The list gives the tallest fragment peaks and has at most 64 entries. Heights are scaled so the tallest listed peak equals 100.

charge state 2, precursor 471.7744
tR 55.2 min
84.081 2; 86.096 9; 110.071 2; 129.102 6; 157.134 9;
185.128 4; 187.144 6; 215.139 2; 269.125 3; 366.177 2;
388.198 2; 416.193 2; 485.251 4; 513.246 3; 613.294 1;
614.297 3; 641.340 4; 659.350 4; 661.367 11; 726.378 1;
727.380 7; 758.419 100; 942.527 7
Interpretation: ALPPGNFKV (prob. 90%)
PTMs: none
Chemical formula: C45H71N11O11
Monoisotopic mass: 941.5335 Da
Share of listed intensity explained: 77%
Backbone bonds with an ion: 2 of 8
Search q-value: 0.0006
Taxon: Homo sapiens
Neutral mass: 941.534 Da
Annotation:
84.081 2 "imm. K-NH3"; 86.096 9 "imm. L/I"; 110.071 2 "?"; 129.102 6 "?"; 157.134 9 "a2";
185.128 4 "b2"; 187.144 6 "?"; 215.139 2 "?"; 269.125 3 "internal PGN"; 366.177 2 "internal PPGN";
388.198 2 "?"; 416.193 2 "internal PGNF"; 485.251 4 "?"; 513.246 3 "internal PPGNF"; 613.294 1 "?";
614.297 3 "?"; 641.340 4 "internal PPGNFK"; 659.350 4 "?"; 661.367 11 "y6"; 726.378 1 "?";
727.380 7 "?"; 758.419 100 "y7"; 942.527 7 "?"

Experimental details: Sample species: Homo sapiens. Conditions of this sample: run type: fraction series; strain: SK-N-MC expressing HLA-A*02:01; material: cells; health: Ewing sarcoma; treatment: untreated; extract: HLA class I peptides (bb7.2 immunoprecipitation); fraction: 10. Proteolytic digestion was not part of the sample preparation. The instrument was Orbitrap Fusion.